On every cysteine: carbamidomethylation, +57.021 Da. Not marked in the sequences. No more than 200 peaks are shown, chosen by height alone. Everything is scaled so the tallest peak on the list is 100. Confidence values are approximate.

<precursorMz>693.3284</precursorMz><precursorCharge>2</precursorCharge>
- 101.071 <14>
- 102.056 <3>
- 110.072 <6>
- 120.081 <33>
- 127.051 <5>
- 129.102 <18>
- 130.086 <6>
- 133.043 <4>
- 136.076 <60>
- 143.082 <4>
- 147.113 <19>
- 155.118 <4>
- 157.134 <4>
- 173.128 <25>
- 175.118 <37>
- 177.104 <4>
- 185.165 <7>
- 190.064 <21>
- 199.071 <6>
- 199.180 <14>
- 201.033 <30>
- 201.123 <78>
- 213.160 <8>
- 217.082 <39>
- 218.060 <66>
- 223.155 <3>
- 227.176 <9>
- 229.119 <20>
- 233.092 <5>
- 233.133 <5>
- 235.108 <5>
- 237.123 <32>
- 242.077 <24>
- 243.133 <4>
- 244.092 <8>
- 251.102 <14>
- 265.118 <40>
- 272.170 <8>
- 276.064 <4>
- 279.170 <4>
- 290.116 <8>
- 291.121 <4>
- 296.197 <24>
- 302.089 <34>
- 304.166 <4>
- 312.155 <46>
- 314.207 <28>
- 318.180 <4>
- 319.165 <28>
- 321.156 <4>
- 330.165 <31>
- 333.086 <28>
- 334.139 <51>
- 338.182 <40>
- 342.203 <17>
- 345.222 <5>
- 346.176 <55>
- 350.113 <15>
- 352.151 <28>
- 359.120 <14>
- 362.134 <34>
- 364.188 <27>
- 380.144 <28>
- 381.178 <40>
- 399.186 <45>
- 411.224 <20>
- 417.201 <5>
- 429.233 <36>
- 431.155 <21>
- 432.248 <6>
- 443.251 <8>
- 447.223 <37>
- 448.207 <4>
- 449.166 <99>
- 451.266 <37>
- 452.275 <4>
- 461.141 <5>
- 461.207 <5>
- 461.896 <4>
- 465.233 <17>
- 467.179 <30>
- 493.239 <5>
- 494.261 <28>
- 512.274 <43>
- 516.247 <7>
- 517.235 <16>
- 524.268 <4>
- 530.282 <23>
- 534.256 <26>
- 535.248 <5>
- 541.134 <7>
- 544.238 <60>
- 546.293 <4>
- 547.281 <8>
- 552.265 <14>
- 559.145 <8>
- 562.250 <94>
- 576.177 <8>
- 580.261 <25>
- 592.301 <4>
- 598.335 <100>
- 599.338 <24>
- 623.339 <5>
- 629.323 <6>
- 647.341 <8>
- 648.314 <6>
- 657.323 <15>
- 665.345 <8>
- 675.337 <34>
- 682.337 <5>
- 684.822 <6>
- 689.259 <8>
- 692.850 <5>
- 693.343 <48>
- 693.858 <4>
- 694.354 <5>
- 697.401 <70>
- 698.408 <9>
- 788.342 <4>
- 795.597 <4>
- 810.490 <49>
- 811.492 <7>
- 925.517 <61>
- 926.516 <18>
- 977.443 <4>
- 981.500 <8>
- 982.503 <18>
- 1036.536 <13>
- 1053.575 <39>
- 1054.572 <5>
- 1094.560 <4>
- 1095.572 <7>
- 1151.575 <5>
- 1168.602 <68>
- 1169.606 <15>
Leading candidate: GCDQDLVFLYR (0.99)
Mods: only the fixed ones
Chemical formula: C61H92N16O19S
Backbone bonds with an ion: 9 of 10
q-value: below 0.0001
Neutral mass: 1384.642 Da
Order not shown by the fragments: G1-C2
Explained peaks:
m/z 101.071: imm(Q)
m/z 120.081: imm(F)
m/z 133.043: imm(C(cam))
m/z 136.076: imm(Y)
m/z 175.118: y(1)
m/z 190.064: a(2)
m/z 218.060: b(2)
m/z 321.156: y(2)-NH3
m/z 333.086: b(3)
m/z 338.182: y(2)
m/z 359.120: int(DQD)
m/z 451.266: y(3)
m/z 461.141: b(4)
m/z 559.145: b(5)-NH3
m/z 576.177: b(5)
m/z 598.335: y(4)
m/z 599.338: y(4) iso1
m/z 684.822: parent-NH3++
m/z 689.259: b(6)
m/z 697.401: y(5)
m/z 698.408: y(5) iso1
m/z 810.490: y(6)
m/z 811.492: y(6) iso1
m/z 925.517: y(7)
m/z 926.516: y(7) iso1
m/z 1036.536: y(8)-NH3
m/z 1053.575: y(8)
m/z 1054.572: y(8) iso1
m/z 1151.575: y(9)-NH3
m/z 1168.602: y(9)
m/z 1169.606: y(9) iso1

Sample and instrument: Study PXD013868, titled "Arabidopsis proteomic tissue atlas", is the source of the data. Organism: Arabidopsis thaliana. Sample details: strain: Columbia-0; genotype: wild type. For digestion, trypsin was used. Instrument: Q Exactive HF (fragmentation by HCD).